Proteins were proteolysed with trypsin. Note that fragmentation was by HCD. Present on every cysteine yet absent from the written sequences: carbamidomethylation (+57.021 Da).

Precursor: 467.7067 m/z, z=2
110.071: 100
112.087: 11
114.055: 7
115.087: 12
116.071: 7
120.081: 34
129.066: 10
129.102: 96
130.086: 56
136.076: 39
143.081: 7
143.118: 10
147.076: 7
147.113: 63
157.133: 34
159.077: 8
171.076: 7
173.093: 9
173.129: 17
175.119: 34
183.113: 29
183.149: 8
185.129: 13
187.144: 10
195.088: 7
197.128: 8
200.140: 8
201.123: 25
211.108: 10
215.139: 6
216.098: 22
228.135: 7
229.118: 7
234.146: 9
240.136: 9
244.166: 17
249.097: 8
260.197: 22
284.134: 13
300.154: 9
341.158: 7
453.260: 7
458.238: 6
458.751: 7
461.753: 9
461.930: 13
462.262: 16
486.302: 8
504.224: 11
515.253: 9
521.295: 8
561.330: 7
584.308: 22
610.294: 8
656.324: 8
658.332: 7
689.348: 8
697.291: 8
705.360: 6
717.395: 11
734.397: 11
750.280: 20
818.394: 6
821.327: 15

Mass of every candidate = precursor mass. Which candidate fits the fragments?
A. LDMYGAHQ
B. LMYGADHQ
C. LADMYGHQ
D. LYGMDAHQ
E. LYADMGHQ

C, i.e. LADMYGHQ.

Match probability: 99%
Fragment assignments: imm(H) at 110.071, y1-H2O at 129.066, imm(Y) at 136.076, y1 at 147.076, a2 at 157.133, b2 at 185.129, y2 at 284.134, b3 at 300.154, y3 at 341.158, y4 at 504.224, y6 at 750.280, y7 at 821.327